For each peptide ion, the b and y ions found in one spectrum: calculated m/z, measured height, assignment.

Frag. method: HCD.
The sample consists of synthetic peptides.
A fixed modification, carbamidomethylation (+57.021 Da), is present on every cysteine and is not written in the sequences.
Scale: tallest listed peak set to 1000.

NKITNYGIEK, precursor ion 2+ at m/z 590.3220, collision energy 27
ion 147.113: 127 y1
ion 243.145: 638 b2
ion 276.155: 136 y2
ion 356.229: 601 b3
ion 389.239: 32 y3
ion 396.206: 9 b7++
ion 446.261: 106 y4
ion 457.277: 57 b4
ion 469.253: 6 y8++
ion 517.269: 4 b9++
ion 533.301: 300 y9++
ion 571.320: 19 b5
ion 609.324: 95 y5
ion 723.367: 131 y6
ion 734.383: 23 b6
ion 791.405: 46 b7
ion 824.415: 1000 y7
ion 904.489: 59 b8
ion 937.499: 993 y8
ion 1033.531: 47 b9
ion 1065.594: 5 y9

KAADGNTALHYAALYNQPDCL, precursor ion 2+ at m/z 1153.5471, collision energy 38
ion 132.102: 24 y1
ion 200.139: 51 b2
ion 271.176: 83 b3
ion 292.133: 1000 y2
ion 386.203: 187 b4
ion 407.159: 196 y3
ion 490.251: 480 b10++
ion 504.212: 953 y4
ion 557.268: 69 b6
ion 571.783: 306 b11++
ion 607.302: 508 b12++
ion 642.820: 424 b13++
ion 658.315: 67 b7
ion 699.362: 88 b14++
ion 729.353: 197 b8
ion 842.437: 379 b9
ion 979.496: 298 b10
ion 1142.559: 162 b11
ion 1213.596: 129 b12
ion 1284.633: 129 b13
ion 1397.717: 53 b14

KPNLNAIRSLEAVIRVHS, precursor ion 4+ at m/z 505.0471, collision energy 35
ion 106.050: 353 y1
ion 226.155: 91 b2
ion 243.109: 162 y2
ion 306.185: 42 y5++
ion 340.198: 42 b3
ion 342.177: 66 y3
ion 355.719: 41 y6++
ion 391.238: 95 y7++
ion 498.278: 145 y4
ion 522.302: 67 y14+++
ion 554.335: 160 b10++
ion 559.337: 451 b15+++
ion 559.997: 223 y15+++
ion 567.325: 41 b5
ion 592.360: 348 b16+++
ion 598.011: 83 y16+++
ion 611.362: 399 y5
ion 618.857: 324 b11++
ion 630.362: 1000 y17+++
ion 633.867: 117 y11++
ion 638.046: 355 b17+++
ion 654.375: 393 b12++
ion 690.410: 179 y12++
ion 703.909: 107 b13++
ion 710.431: 152 y6
ion 725.928: 279 y13++
ion 781.468: 178 y7
ion 782.950: 572 y14++
ion 839.492: 533 y15++
ion 896.513: 628 y16++
ion 910.510: 132 y8

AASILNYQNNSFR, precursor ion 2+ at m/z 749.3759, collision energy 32
ion 143.081: 194 b2
ion 175.119: 108 y1
ion 230.114: 484 b3
ion 322.187: 68 y2
ion 343.198: 187 b4
ion 383.186: 3 y6++
ion 409.219: 107 y3
ion 456.282: 40 b5
ion 464.717: 21 y7++
ion 521.739: 8 y8++
ion 523.262: 109 y4
ion 570.325: 10 b6
ion 578.281: 16 y9++
ion 634.823: 4 y10++
ion 637.305: 296 y5
ion 733.388: 18 b7
ion 765.364: 515 y6
ion 928.427: 529 y7
ion 1042.470: 1000 y8
ion 1155.554: 726 y9
ion 1268.638: 54 y10
ion 1355.670: 55 y11

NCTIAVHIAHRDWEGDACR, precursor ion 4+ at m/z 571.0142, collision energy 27
ion 175.119: 15 y1
ion 275.081: 175 b2
ion 376.129: 11 b3
ion 398.692: 25 b7++
ion 406.187: 47 y3
ion 425.224: 10 b11+++
ion 495.893: 34 y12+++
ion 541.580: 148 y13+++
ion 560.250: 15 b5
ion 574.602: 127 y14+++
ion 578.235: 32 y5
ion 582.746: 22 y9++
ion 598.281: 474 y15+++
ion 635.976: 571 y16+++
ion 651.276: 86 y10++
ion 659.318: 11 b6
ion 669.659: 1000 y17+++
ion 686.794: 234 y11++
ion 723.002: 240 y18+++
ion 743.336: 199 y12++
ion 796.377: 12 b7
ion 811.866: 131 y13++
ion 861.400: 47 y14++
ion 893.357: 18 y7
ion 896.918: 113 y15++
ion 953.460: 19 y16++

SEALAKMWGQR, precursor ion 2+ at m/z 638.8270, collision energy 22
ion 175.119: 134 y1
ion 217.082: 106 b2
ion 288.119: 367 b3
ion 360.199: 108 y3
ion 401.203: 267 b4
ion 472.240: 296 b5
ion 495.271: 209 y8++
ion 530.790: 1000 y9++
ion 546.278: 313 y4
ion 600.335: 70 b6
ion 677.319: 546 y5
ion 731.376: 202 b7
ion 805.414: 439 y6
ion 876.451: 372 y7
ion 917.455: 147 b8
ion 989.535: 104 y8

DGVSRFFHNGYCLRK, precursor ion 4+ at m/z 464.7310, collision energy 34
ion 147.113: 1000 y1
ion 173.056: 239 b2
ion 208.653: 15 y3++
ion 288.668: 117 y4++
ion 303.214: 152 y2
ion 349.843: 188 y8+++
ion 370.200: 80 y5++
ion 398.710: 251 y6++
ion 398.866: 23 y9+++
ion 416.298: 317 y3
ion 447.889: 21 y10+++
ion 455.732: 523 y7++
ion 473.730: 172 b8++
ion 499.923: 30 y11+++
ion 515.257: 95 b5
ion 524.261: 392 y8++
ion 528.933: 991 y12+++
ion 530.752: 51 b9++
ion 559.262: 109 b10++
ion 561.956: 367 y13+++
ion 570.604: 29 b14+++
ion 576.329: 485 y4
ion 580.963: 447 y14+++
ion 597.795: 43 y9++
ion 662.326: 78 b6
ion 671.330: 41 y10++
ion 739.392: 120 y5
ion 749.380: 51 y11++
ion 792.896: 68 y12++
ion 796.413: 299 y6
ion 809.394: 84 b7
ion 910.456: 234 y7

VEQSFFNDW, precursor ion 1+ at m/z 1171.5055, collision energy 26
ion 205.097: 79 y1
ion 229.118: 245 b2
ion 320.124: 299 y2
ion 357.177: 695 b3
ion 434.167: 406 y3
ion 444.209: 561 b4
ion 581.235: 816 y4
ion 591.277: 1000 b5
ion 728.304: 597 y5
ion 738.346: 898 b6
ion 815.336: 351 y6
ion 852.389: 457 b7
ion 943.394: 467 y7
ion 967.416: 957 b8
ion 1072.437: 44 y8

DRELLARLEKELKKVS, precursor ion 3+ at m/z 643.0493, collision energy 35
ion 106.050: 87 y1
ion 205.118: 218 y2
ion 272.135: 56 b2
ion 333.213: 295 y3
ion 401.178: 46 b3
ion 427.746: 99 b7++
ion 461.308: 30 y4
ion 484.288: 12 b8++
ion 514.262: 19 b4
ion 548.809: 112 b9++
ion 574.392: 13 y5
ion 612.857: 133 b10++
ion 627.346: 29 b5
ion 677.378: 313 b11++
ion 733.920: 216 b12++
ion 797.967: 1000 b13++
ion 862.015: 224 b14++
ion 1096.611: 16 b9